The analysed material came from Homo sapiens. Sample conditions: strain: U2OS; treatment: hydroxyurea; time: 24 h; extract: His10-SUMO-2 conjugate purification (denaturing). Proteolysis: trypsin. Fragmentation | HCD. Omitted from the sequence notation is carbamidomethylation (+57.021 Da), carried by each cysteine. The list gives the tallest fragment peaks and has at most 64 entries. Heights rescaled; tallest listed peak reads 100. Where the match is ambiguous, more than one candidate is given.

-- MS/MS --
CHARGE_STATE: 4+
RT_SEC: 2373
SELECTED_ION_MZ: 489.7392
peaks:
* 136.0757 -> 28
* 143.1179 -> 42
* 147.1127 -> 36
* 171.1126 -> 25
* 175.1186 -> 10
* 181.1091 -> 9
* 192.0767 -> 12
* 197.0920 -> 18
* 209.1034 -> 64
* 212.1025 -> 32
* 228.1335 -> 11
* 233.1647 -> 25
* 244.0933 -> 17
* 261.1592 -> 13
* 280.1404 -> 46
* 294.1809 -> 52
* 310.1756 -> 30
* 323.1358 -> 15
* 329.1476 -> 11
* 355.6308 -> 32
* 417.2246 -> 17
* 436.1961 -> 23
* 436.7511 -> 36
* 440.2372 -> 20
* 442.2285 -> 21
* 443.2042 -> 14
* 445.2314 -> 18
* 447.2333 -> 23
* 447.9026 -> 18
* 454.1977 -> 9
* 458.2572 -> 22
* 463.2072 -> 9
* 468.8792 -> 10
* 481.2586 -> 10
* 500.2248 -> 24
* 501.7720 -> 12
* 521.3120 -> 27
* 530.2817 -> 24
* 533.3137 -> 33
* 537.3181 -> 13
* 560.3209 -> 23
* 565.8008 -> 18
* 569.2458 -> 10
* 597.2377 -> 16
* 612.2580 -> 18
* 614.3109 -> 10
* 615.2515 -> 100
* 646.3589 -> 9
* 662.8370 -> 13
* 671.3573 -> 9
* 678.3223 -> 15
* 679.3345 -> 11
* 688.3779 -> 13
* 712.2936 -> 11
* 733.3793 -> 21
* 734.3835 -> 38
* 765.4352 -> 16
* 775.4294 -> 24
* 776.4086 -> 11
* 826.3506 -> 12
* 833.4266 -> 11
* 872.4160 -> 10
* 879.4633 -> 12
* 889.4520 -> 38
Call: AHAYGDPNAGLNSQLHYK 0.99
Calculated monoisotopic mass: 1954.9286 Da
Precursor error: -0.4 ppm
Intensity explained: 51%
Source protein: Transcription factor 20 (TCF20, Q9UGU0)
Protein positions: 1069-1086
Residues whose order the peaks leave open: A1-H2, P7-N8, N12-S13
Marked peaks: 615.25 b6; 209.10 b2; 280.14 b3; 143.12 int. GL-CO; 889.45 y7; 147.11 y1; 212.10 int. PN; 310.18 y2; 136.08 imm(Y); 171.11 int. GL; 500.22 b5; 530.28 y9++; 560.32 y4; 447.23 y3; 447.90 y12+++; 565.80 y10++; 445.23 y7++; 597.24 b6-H2O; 443.20 b4; 688.38 y5; 662.84 y12-NH3++; 501.77 y8++; 826.35 b8; 228.13 int. LN; 614.31 y11-NH3++; 181.11 a2